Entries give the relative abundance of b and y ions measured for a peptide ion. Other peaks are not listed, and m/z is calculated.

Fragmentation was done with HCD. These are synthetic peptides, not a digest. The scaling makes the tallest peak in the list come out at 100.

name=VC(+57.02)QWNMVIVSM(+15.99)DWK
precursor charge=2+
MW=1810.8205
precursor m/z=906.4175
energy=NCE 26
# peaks
peak 147.113 I=5 (y1)
peak 260.106 I=57 (b2)
peak 333.192 I=10 (y2)
peak 388.165 I=48 (b3)
peak 448.219 I=19 (y3)
peak 574.244 I=19 (b4)
peak 595.254 I=10 (y4)
peak 682.286 I=100 (y5)
peak 781.355 I=62 (y6)
peak 819.328 I=24 (b6)
peak 856.883 I=10 (y13++)
peak 894.439 I=100 (y7)
peak 918.396 I=29 (b7)
peak 993.507 I=71 (y8)
peak 1031.480 I=24 (b8)
peak 1124.548 I=33 (y9)
peak 1130.549 I=5 (b9)
peak 1238.591 I=67 (y10)
peak 1424.670 I=38 (y11)
peak 1552.729 I=24 (y12)
$$$$

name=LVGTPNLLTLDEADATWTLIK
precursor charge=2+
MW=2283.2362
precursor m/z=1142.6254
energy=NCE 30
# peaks
peak 147.113 I=14 (y1)
peak 213.160 I=55 (b2)
peak 260.197 I=24 (y2)
peak 270.181 I=28 (b3)
peak 371.229 I=25 (b4)
peak 373.281 I=21 (y3)
peak 474.329 I=35 (y4)
peak 582.325 I=12 (b6)
peak 660.408 I=30 (y5)
peak 695.409 I=14 (b7)
peak 761.456 I=27 (y6)
peak 808.493 I=13 (b8)
peak 832.493 I=32 (y7)
peak 947.520 I=21 (y8)
peak 957.515 I=41 (y17++)
peak 1018.557 I=28 (y9)
peak 1147.599 I=32 (y10)
peak 1262.626 I=74 (y11)
peak 1375.710 I=52 (y12)
peak 1476.758 I=100 (y13)
peak 1589.842 I=54 (y14)
peak 1914.022 I=5 (y17)
$$$$

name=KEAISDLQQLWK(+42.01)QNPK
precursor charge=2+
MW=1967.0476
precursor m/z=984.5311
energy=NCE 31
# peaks
peak 147.113 I=11 (y1)
peak 244.166 I=88 (y2)
peak 258.145 I=33 (b2)
peak 329.182 I=13 (b3)
peak 358.208 I=47 (y3)
peak 442.266 I=37 (b4)
peak 486.267 I=42 (y4)
peak 644.325 I=53 (b6)
peak 656.373 I=73 (y5)
peak 757.409 I=13 (b7)
peak 842.452 I=64 (y6)
peak 885.468 I=15 (b8)
peak 920.484 I=100 (y15++)
peak 955.536 I=68 (y7)
peak 1013.526 I=15 (b9)
peak 1083.595 I=60 (y8)
peak 1126.610 I=43 (b10)
peak 1211.653 I=52 (y9)
peak 1312.690 I=13 (b11)
peak 1324.737 I=46 (y10)
peak 1439.764 I=19 (y11)
peak 1526.796 I=85 (y12)
$$$$

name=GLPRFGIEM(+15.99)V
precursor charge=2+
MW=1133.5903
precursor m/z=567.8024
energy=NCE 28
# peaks
peak 118.086 I=15 (y1)
peak 171.113 I=25 (b2)
peak 265.122 I=43 (y2)
peak 371.224 I=2 (b7++)
peak 394.164 I=9 (y3)
peak 424.267 I=11 (b4)
peak 435.745 I=8 (b8++)
peak 482.750 I=71 (y8++)
peak 509.263 I=13 (b9++)
peak 564.270 I=3 (y5)
peak 571.335 I=22 (b5)
peak 628.357 I=11 (b6)
peak 711.338 I=6 (y6)
peak 741.441 I=50 (b7)
peak 867.439 I=6 (y7)
peak 870.483 I=86 (b8)
peak 964.492 I=100 (y8)
peak 1017.519 I=26 (b9)
$$$$

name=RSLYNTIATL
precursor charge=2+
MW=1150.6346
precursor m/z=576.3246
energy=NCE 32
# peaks
peak 132.102 I=16 (y1)
peak 233.150 I=57 (y2)
peak 244.140 I=2 (b2)
peak 304.187 I=5 (y3)
peak 317.669 I=4 (b5++)
peak 357.224 I=6 (b3)
peak 368.193 I=26 (b6++)
peak 424.735 I=4 (b7++)
peak 460.253 I=1 (b8++)
peak 510.777 I=3 (b9++)
peak 520.288 I=11 (b4)
peak 634.331 I=31 (b5)
peak 735.378 I=100 (b6)
peak 848.462 I=58 (b7)
peak 919.500 I=77 (b8)
peak 1020.547 I=10 (b9)
$$$$

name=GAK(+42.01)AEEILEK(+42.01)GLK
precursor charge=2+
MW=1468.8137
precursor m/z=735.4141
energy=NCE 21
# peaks
peak 147.113 I=17 (y1)
peak 260.197 I=4 (y2)
peak 299.171 I=85 (b3)
peak 317.218 I=25 (y3)
peak 370.208 I=33 (b4)
peak 371.193 I=3 (b7++)
peak 487.324 I=18 (y4)
peak 499.251 I=18 (b5)
peak 616.366 I=40 (y5)
peak 628.294 I=15 (b6)
peak 671.385 I=73 (y11++)
peak 706.903 I=3 (y12++)
peak 729.451 I=49 (y6)
peak 741.378 I=27 (b7)
peak 842.535 I=30 (y7)
peak 854.462 I=22 (b8)
peak 971.577 I=39 (y8)
peak 983.504 I=11 (b9)
peak 1100.620 I=67 (y9)
peak 1153.610 I=24 (b10)
peak 1171.657 I=100 (y10)
peak 1210.631 I=7 (b11)
peak 1323.715 I=18 (b12)
$$$$

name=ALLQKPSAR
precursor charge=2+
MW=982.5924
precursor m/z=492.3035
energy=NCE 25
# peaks
peak 175.119 I=13 (y1)
peak 185.128 I=47 (b2)
peak 298.213 I=26 (b3)
peak 333.188 I=2 (y3)
peak 343.701 I=18 (y6++)
peak 400.243 I=100 (y7++)
peak 426.271 I=15 (b4)
peak 430.241 I=90 (y4)
peak 456.785 I=19 (y8++)
peak 554.366 I=3 (b5)
peak 558.336 I=52 (y5)
peak 686.394 I=58 (y6)
peak 799.478 I=34 (y7)
$$$$

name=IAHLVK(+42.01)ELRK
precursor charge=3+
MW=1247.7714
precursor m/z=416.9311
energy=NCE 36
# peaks
peak 147.113 I=9 (y1)
peak 185.128 I=7 (b2)
peak 208.653 I=9 (y3++)
peak 303.214 I=14 (y2)
peak 322.187 I=98 (b3)
peak 358.227 I=21 (y5++)
peak 407.761 I=22 (y6++)
peak 416.298 I=55 (y3)
peak 417.248 I=24 (b7++)
peak 435.271 I=15 (b4)
peak 464.303 I=20 (y7++)
peak 532.832 I=27 (y8++)
peak 534.340 I=7 (b5)
peak 545.341 I=64 (y4)
peak 568.351 I=7 (y9++)
peak 715.446 I=85 (y5)
peak 814.515 I=96 (y6)
peak 927.599 I=100 (y7)
$$$$